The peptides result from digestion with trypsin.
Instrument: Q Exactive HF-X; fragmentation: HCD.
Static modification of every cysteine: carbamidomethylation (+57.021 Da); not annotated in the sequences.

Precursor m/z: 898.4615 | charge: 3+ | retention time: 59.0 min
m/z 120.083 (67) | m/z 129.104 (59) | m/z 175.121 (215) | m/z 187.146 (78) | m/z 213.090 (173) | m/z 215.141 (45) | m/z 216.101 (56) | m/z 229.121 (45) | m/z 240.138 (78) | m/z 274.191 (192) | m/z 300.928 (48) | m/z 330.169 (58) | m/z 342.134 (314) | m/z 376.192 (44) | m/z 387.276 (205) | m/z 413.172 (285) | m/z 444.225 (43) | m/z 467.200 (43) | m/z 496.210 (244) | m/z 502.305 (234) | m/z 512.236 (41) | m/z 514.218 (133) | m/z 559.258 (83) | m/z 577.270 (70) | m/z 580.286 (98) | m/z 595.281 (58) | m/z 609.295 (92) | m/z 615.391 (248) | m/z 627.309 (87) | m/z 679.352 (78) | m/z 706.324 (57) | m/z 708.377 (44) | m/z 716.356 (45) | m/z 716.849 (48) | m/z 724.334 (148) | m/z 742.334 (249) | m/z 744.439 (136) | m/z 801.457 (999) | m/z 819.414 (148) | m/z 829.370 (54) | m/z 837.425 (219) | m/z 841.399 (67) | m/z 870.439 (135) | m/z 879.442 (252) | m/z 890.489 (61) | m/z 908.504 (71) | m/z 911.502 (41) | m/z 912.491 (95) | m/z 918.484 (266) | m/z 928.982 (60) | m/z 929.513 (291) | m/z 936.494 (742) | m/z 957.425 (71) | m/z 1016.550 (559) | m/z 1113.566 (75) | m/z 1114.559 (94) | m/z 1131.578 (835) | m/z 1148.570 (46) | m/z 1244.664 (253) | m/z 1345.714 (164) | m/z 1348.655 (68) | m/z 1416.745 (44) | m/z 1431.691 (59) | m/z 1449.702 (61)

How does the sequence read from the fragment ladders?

In neutral form, the 3+ precursor at m/z 898.4615 has a mass of 2692.363 Da.

y-ion series, C-terminus onward, starting at 19.018 (water plus a proton):
y1 175.121: +156.103 = R
y2 274.191: +99.070 = V
y3 387.276: +113.085 = L/I
y4 502.305: +115.029 = D
y5 615.391: +113.086 = L/I
y6 744.439: +129.048 = E
y7 801.457: +57.018 = G
y8 929.513: +128.056 = Q
y9 1016.550: +87.037 = S
y10 1131.578: +115.028 = D
y11 1244.664: +113.086 = L/I
y12 1345.714: +101.050 = T
y13 1416.745: +71.031 = A
Last y ion to MH+: 1276.62 = an open gap

b ladder as read from the N-terminus, with a proton (1.007) as the base:
b 577.270: +576.263 = an open gap
b 724.334: +147.064 = F
b 837.425: +113.091 = L/I
b 936.494: +99.069 = V
b 1148.570: +212.076 = possibly D + P
b 1348.655: +200.085 = possibly A + E
b 1449.702: +101.047 = T

Between the cleavages of b 1148.570 and y 1416.745, by the precursor mass: 129.06 = E

Partial sequence: [576.263]FLV[212.076]EATLDSQGELDLVR. Any L could be I.

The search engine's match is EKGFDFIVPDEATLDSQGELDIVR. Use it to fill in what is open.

- EKGFD: calculated 576.254, observed 576.263
- PD: calculated 212.080, observed 212.076
The whole peptide comes to 2692.323 Da, against 2692.363 measured.

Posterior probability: 99%
Annotation:
imm F	120.083
y1	175.121
internal TL-CO	187.146
internal PD	213.090
internal TL	215.141
internal SQ	216.101
internal LD	229.121
b2-H2O	240.138
y2	274.191
internal TLD	330.169
internal PDE	342.134
internal DFI	376.192
y3	387.276
internal PDEA	413.172
b4-H2O	444.225
internal GFDF	467.200
y4	502.305
internal PDEAT	514.218
b5-H2O	559.258
b5	577.270
y5	615.391
internal PDEATL	627.309
b6-H2O	706.324
b13-H2O 2+	716.356
b13-NH3 2+	716.849
b6	724.334
y6	744.439
y7	801.457
b7-H2O	819.414
b7	837.425
y16-H2O 2+	870.439
y16 2+	879.442
a8	908.504
y8-H2O	911.502
y8-NH3	912.491
b8-H2O	918.484
y17 2+	928.982
y8	929.513
b8	936.494
y9	1016.550
y10-H2O	1113.566
y10-NH3	1114.559
y10	1131.578
b10	1148.570
y11	1244.664
y12	1345.714
b12	1348.655
y13	1416.745
b13-H2O	1431.691
b13	1449.702